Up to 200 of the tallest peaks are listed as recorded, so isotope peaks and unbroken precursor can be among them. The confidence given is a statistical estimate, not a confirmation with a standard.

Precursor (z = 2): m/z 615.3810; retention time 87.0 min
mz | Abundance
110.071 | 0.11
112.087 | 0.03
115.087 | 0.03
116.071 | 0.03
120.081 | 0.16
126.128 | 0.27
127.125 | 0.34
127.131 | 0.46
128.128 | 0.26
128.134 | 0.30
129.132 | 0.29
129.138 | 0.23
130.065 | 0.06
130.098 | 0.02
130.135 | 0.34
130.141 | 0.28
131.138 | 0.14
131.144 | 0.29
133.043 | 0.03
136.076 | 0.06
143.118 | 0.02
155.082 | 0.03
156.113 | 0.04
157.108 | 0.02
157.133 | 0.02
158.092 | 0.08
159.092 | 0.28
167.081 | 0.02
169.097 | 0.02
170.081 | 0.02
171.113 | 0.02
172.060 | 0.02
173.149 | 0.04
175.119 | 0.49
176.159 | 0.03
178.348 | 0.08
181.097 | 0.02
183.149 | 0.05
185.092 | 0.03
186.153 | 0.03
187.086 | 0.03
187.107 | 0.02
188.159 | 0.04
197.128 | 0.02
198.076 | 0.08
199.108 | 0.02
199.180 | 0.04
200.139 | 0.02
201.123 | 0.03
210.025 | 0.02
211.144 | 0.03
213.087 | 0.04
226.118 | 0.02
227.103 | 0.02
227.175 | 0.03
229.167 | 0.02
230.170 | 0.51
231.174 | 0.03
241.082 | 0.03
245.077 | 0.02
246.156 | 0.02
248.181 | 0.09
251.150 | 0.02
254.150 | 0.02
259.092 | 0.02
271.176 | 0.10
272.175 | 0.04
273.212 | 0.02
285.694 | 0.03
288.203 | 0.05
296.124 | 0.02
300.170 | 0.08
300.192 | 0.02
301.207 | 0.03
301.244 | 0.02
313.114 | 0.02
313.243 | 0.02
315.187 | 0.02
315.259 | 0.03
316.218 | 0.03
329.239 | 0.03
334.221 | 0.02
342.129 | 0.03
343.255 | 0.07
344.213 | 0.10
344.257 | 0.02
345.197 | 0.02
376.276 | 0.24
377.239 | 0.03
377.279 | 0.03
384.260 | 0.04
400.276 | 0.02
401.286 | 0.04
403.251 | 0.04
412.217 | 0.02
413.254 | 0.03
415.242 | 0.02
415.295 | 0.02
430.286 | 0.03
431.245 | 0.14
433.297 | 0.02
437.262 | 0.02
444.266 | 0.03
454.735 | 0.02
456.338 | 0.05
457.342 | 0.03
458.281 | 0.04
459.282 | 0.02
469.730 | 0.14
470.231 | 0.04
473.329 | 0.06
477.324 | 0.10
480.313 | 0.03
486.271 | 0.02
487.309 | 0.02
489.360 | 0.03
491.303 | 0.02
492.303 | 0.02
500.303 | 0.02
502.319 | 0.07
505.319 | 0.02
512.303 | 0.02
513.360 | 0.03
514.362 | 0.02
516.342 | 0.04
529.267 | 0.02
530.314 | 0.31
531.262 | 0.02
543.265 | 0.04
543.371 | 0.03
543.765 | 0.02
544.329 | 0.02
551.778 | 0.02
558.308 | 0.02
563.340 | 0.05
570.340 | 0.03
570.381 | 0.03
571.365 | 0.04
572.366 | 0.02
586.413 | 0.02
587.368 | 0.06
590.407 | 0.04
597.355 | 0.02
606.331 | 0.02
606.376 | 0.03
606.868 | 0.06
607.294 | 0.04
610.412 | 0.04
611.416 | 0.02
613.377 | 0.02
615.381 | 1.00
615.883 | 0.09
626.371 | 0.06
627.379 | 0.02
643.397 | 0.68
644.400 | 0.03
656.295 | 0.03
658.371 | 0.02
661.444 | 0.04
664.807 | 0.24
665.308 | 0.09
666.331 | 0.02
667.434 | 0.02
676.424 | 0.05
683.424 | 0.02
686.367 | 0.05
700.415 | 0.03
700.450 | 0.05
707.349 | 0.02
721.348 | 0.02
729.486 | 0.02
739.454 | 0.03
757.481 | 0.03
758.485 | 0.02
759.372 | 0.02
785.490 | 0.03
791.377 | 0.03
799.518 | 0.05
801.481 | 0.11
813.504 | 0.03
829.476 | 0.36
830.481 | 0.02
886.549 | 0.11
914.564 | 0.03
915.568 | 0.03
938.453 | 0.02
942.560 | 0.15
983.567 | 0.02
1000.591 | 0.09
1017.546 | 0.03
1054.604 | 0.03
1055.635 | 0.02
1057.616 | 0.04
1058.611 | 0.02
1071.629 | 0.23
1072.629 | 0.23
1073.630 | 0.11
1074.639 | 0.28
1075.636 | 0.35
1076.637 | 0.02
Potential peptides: {"(tmt)-NSVLWLLR": "99%"}
Modified residues: a TMT 6/10/11-plex tag on the N-terminus; Chemical formula: C55[13C]4H97N14[15N]O13; Mass error: -1.7 ppm; Backbone bonds with an ion: 7 of 7; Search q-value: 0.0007; Neutral mass: 1228.747 Da
Annotated peaks: 112.087 imm. R-NH3 | 126.128 tag reporter | 127.125 tag reporter | 127.131 tag reporter | 128.128 tag reporter | 128.134 tag reporter | 129.132 tag reporter | 129.138 tag reporter | 130.135 tag reporter | 130.141 tag reporter | 131.138 tag reporter | 131.144 tag reporter | 157.108 y1-H2O | 158.092 y1-NH3 | 159.092 imm. W | 175.119 y1 | 230.170 whole tag | 231.174 whole tag 13C | 271.176 y2-NH3 | 288.203 y2 | 300.192 SVL internal | 316.218 a1 | 344.213 b1 | 384.260 y3-NH3 | 401.286 y3 | 403.251 a2 | 413.254 LWL internal | 431.245 b2 | 486.271 SVLW internal | 502.319 a3 | 512.303 b3-H2O | 530.314 b3 | 570.340 y4-NH3 | 587.368 y4 | 606.376 p-H2O(2+) | 606.868 p-NH3(2+) | 615.381 p(2+) | 615.883 p(2+) 13C | 626.371 b4-NH3 | 627.379 b4-NH3 13C | 643.397 b4 | 644.400 b4 13C | 683.424 y5-NH3 | 700.450 y5 | 799.518 y6 | 801.481 a5 | 829.476 b5 | 830.481 b5 13C | 886.549 y7 | 914.564 a6 | 942.560 b6 | 1055.635 b7

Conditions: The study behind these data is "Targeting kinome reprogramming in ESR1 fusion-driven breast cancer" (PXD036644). Species in the dataset: Homo sapiens and Mus musculus. Sample details: material: patient-derived xenograft tumor; clinical group: ER-positive breast cancer; fraction: 05. The protein sample was treated with trypsin for digestion. Fragmentation was carried out by HCD, with LTQ Orbitrap as the instrument.